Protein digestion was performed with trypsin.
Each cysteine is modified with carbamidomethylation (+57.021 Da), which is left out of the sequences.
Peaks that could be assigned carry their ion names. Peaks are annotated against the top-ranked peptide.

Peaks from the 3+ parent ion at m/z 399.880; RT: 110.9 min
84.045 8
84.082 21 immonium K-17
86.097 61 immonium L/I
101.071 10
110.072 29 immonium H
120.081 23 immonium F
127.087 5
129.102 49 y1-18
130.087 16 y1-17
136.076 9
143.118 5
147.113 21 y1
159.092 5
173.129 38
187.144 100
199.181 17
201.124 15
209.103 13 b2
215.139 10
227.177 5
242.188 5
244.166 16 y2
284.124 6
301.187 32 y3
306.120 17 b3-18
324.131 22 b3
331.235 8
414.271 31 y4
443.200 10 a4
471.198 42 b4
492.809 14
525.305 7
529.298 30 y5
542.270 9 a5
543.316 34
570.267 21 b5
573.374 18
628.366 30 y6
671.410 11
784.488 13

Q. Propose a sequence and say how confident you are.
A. HADFVVDIGPK
P(correct): 99%
Alternative assignments: n/a
Probably mixed in: TLSIIKPDALK, 3+, precursor 400.25. Ions: 215.139 -> b2 | 331.235 -> y3 | 543.316 -> y5 | 671.410 -> y6 | 784.488 -> y7